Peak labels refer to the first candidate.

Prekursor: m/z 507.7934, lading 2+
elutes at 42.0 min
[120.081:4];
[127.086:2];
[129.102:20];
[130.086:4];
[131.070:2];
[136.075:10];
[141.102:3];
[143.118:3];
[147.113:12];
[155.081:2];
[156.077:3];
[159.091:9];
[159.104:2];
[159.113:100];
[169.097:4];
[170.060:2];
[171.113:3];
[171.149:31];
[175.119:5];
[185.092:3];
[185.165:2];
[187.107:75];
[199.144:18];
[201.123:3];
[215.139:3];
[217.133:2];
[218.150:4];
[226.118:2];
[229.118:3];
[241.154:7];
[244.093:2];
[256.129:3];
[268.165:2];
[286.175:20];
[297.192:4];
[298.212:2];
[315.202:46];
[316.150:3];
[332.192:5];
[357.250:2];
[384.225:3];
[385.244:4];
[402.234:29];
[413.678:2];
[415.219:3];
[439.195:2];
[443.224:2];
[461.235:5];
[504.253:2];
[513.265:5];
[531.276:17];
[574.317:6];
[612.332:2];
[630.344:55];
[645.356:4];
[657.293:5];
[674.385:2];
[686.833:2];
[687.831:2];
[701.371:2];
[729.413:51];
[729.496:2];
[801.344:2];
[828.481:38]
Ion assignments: 159.113 -> a2; 187.107 -> b2; 630.344 -> y6; 729.413 -> y7; 315.202 -> y3; 828.481 -> y8; 171.149 -> int(VV-CO); 402.234 -> y4; 129.102 -> y1-H2O; 286.175 -> b3; 199.144 -> int(VV); 531.276 -> y5; 147.113 -> y1; 513.265 -> y5-H2O; 130.086 -> y1-NH3; 169.097 -> b2-H2O; 218.150 -> y2; 385.244 -> b4; 297.192 -> y3-H2O; 201.123 -> y2-NH3; 185.092 -> int(SP); 316.150 -> int(VES); 384.225 -> y4-H2O; 229.118 -> int(VE); 415.219 -> int(VVES); 256.129 -> int(SPA); 357.250 -> a4; 268.165 -> b3-H2O; 298.212 -> int(VVV); 612.332 -> y6-H2O
Peptide: SVVVVESPAK (prob. 99%)
Modified residues: none; Molecular formula: C45H79N11O15; Theoretical neutral mass: 1013.5757 Da; Error: -3.4 ppm; Intensity explained: 83%; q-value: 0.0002; Organism: Marchantia polymorpha
Probably mixed in: LKETYNEALEGGAK [z=3] - 332.192 -> y4; 461.235 -> y5; 574.317 -> y6; 645.356 -> y7

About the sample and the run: Biological source: Marchantia polymorpha. Digestion of the proteins employed trypsin. Instrument: Orbitrap Exploris 480; fragmentation: HCD.